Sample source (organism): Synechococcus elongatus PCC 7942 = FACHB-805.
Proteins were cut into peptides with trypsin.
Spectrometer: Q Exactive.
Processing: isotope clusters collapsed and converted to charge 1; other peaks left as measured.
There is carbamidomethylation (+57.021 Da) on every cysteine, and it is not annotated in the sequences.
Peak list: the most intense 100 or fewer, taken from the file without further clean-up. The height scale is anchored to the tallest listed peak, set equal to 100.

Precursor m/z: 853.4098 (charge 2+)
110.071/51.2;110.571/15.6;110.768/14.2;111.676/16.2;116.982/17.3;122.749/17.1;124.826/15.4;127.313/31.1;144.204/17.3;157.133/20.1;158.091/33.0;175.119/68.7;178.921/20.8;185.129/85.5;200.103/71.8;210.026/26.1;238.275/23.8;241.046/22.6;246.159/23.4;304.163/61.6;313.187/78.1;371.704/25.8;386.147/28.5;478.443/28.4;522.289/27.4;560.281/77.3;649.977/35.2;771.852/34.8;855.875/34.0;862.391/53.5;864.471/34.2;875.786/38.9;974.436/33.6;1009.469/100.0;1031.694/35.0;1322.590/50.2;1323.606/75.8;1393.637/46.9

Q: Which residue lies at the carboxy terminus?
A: It is arginine (R).

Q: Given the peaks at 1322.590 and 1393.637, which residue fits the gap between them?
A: Delta = 71.047; match: alanine (A) (residue mass 71.037).

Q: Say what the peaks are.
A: 175.119 -> y1, 304.163 -> y2, 862.391 -> y7, 1009.469 -> y8, 1322.590 -> y11, 1393.637 -> y12, 185.129 -> b2, 313.187 -> b3, 158.091 -> y1-NH3, 157.133 -> a2, 200.103 -> AQ internal

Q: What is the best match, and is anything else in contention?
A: LAQAGQQFSDQEVER (prob. 0.99)

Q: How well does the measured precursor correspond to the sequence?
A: The calculated value is m/z 853.4106, and the resulting error is -1.0 ppm.